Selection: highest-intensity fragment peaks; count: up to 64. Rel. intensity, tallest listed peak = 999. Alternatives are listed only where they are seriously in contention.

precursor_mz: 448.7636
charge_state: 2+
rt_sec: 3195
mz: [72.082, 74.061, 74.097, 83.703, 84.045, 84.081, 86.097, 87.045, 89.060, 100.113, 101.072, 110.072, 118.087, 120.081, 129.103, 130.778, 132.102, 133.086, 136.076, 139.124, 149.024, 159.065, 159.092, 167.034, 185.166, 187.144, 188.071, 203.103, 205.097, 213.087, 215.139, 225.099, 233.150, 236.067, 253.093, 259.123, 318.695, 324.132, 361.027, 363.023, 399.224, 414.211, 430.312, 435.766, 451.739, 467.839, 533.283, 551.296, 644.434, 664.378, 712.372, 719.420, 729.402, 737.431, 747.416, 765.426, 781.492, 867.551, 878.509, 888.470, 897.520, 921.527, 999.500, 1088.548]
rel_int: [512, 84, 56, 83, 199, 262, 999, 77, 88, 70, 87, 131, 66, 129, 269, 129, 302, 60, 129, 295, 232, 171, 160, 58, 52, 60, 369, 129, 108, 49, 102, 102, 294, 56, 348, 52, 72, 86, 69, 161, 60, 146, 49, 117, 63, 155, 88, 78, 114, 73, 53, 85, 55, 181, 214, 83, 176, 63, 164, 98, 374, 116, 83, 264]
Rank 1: DHAKVLTL
Confidence: 99%
Elemental formula: C40H69N11O12; Share of listed intensity explained: 44%; Cleavages seen: 6 of 7; Protein match: Eukaryotic translation initiation factor 5 (EIF5, P55010); Location: 221-228; Species: Homo sapiens; Neutral mass: 895.513 Da; Order not shown by the fragments: K4-V5
Labelled peaks:
  132.102 y1
  233.150 y2
  644.434 y6
  781.492 y7
  253.093 b2
  324.132 b3
  551.296 b5
  664.378 b6
  765.426 b7
  215.139 y2-H2O
  533.283 b5-H2O
  747.416 b7-H2O
  225.099 a2
  737.431 a7
  72.082 imm(V)
  74.061 imm(T)
  84.081 imm(K-NH3)
  86.097 imm(L/I)
  110.072 imm(H)

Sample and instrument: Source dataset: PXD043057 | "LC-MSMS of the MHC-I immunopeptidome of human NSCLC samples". The sample is from Homo sapiens. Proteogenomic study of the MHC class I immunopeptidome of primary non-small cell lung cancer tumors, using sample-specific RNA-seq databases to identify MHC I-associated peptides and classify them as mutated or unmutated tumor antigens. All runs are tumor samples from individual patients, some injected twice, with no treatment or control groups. The sample: material: lung tumor tissue; clinical group: non-small cell lung carcinoma; extract: MHC class I immunoprecipitation (W6/32), eluted peptides. There was no protease digestion in this experiment. Run on orbitrap.